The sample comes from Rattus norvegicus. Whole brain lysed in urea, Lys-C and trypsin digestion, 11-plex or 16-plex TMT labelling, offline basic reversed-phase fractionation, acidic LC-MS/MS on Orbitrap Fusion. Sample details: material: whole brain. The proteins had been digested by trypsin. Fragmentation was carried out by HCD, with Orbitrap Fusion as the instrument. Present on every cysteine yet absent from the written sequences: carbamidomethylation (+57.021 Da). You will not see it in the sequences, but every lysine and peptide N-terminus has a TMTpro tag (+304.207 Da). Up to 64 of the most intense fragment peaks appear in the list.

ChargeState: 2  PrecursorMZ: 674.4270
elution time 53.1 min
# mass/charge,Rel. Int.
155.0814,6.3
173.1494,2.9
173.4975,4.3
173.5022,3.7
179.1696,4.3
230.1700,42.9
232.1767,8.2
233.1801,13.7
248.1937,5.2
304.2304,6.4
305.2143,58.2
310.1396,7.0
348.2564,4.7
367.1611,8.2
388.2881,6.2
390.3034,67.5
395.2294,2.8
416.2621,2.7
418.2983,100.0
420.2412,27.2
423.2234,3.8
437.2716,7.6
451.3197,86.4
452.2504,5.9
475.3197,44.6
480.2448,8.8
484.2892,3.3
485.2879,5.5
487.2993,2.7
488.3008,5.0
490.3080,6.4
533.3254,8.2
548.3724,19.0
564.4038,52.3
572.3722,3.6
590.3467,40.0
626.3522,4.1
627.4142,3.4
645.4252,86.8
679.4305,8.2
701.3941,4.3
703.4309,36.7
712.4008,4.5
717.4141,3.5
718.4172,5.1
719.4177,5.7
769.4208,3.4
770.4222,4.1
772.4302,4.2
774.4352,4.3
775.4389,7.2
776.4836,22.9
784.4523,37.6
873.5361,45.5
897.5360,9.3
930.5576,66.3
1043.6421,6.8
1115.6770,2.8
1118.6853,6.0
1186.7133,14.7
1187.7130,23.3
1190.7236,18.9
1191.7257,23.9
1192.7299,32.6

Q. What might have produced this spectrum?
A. DLGLPPK
Probability correct: 99%
Lower-ranked matches: none

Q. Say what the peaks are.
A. 645.4252 is y3; 451.3197 is y1; 305.2143 is intact tag; 590.3467 is b3; 703.4309 is b4; 420.2412 is b1; 548.3724 is y2; 897.5360 is b6; 533.3254 is b2; 627.4142 is y3-H2O

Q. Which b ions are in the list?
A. b1, b2, b3, b4 and b6.

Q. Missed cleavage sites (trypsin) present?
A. Missed sites: 0.